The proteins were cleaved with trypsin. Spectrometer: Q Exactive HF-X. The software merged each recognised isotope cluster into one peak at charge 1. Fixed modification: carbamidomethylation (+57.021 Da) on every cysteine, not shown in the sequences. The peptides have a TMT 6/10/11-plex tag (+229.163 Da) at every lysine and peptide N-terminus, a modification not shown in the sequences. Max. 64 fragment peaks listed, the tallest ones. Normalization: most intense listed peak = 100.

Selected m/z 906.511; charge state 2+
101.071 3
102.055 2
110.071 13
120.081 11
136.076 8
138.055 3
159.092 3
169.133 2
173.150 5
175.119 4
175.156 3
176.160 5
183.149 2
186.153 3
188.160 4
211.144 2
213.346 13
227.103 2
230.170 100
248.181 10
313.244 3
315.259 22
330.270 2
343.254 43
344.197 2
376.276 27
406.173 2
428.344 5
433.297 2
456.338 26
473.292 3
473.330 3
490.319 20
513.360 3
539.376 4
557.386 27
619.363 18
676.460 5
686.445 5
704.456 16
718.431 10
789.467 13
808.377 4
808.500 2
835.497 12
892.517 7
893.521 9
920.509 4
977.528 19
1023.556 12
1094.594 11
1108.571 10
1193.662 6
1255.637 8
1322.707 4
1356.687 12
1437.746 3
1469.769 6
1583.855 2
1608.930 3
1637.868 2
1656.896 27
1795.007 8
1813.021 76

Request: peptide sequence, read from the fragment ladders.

For the precursor at m/z 906.511 in charge state 2+, the neutral mass is 1811.007 Da.

y series, read from the C-terminus, beginning at water plus a proton (19.018):
y1 376.276: +357.258 = K(+229.16)
y2 490.319: +114.043 = N
y3 619.363: +129.044 = E
y4 718.431: +99.068 = V
y5 789.467: +71.036 = A
y6 920.509: +131.042 = M
y7 977.528: +57.019 = G
y8 1108.571: +131.043 = M
y9 1255.637: +147.066 = F
y10 1356.687: +101.050 = T
y11 1469.769: +113.082 = L/I
Interval from the last y ion to the full peptide (MH+): 342.25 = L/I with the terminal +229.16

From a start of one proton (1.007), the b ions read from the N-terminal end:
b1 343.254: +342.247 = L/I with the terminal +229.16
b2 456.338: +113.084 = L/I
b3 557.386: +101.048 = T
b4 704.456: +147.070 = F
b5 835.497: +131.041 = M
b6 892.517: +57.020 = G
b7 1023.556: +131.039 = M
b8 1094.594: +71.038 = A
b9 1193.662: +99.068 = V
b10 1322.707: +129.045 = E
The whole peptide (MH+ - H2O) lies 471.30 above the last b ion, matching a gap, perhaps K(+229.16) + N

LLTFMGMAVENK matches; calculated mass 1811.009 Da. These steps cannot tell L from I.

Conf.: 0.99
Marked peaks: y1 (376.276), y2 (490.319), y3 (619.363), y4 (718.431), y5 (789.467), y6 (920.509), y7 (977.528), y8 (1108.571), y9 (1255.637), y10 (1356.687), y11 (1469.769), b1 (343.254), b2 (456.338), b3 (557.386), b4 (704.456), b5 (835.497), b6 (892.517), b7 (1023.556), b8 (1094.594), b9 (1193.662), b10 (1322.707), y2-NH3 (473.292), b3-H2O (539.376), b4-H2O (686.445), a1 (315.259), a2 (428.344), a4 (676.460), imm(E) (102.055), imm(F) (120.081), whole tag (230.170)